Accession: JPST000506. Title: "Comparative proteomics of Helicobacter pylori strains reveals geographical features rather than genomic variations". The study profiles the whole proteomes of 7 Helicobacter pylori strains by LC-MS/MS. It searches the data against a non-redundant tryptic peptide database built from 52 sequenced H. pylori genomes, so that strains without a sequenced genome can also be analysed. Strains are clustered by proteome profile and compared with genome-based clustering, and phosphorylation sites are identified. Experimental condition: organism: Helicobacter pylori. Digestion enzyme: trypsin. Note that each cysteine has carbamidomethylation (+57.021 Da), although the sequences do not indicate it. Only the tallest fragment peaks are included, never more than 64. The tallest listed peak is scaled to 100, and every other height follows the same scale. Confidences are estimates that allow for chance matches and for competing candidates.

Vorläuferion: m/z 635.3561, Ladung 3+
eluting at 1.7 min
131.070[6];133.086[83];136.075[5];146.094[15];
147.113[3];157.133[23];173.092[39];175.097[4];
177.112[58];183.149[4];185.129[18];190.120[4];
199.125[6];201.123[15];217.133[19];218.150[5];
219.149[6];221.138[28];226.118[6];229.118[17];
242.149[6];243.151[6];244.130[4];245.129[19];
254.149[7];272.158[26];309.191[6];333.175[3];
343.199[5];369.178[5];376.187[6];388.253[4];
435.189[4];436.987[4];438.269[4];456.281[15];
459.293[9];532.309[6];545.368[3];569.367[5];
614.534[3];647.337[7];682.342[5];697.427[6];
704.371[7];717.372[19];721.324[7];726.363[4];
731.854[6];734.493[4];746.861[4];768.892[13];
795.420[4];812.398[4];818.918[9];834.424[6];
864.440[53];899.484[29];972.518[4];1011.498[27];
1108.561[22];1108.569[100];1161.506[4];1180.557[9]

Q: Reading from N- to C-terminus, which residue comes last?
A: Residue: lysine (K).

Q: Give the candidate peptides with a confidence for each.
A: ALASLIQVPFFEEALQK, secure, 98%

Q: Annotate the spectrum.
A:
147.113: y1
157.133: a2
185.129: b2
254.149: internal-LAS-H2O
272.158: internal-LAS
343.199: b4
388.253: y3
438.269: b5-H2O
456.281: b5
459.293: y4
569.367: b6
697.427: b7
717.372: y6
721.324: internal-PFFEEA
864.440: y7
1011.498: y8
1108.569: y9

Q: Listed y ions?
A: y1, y3, y4, y6, y7, y8 and y9.

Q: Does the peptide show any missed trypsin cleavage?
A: It has none.

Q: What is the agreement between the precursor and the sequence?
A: From the calculated m/z, 635.3558, an error of +0.5 ppm follows.

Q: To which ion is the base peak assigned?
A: The peak at m/z 1108.569 belongs to y9, i.e. the last 9 residues (PFFEEALQK), charge 1+.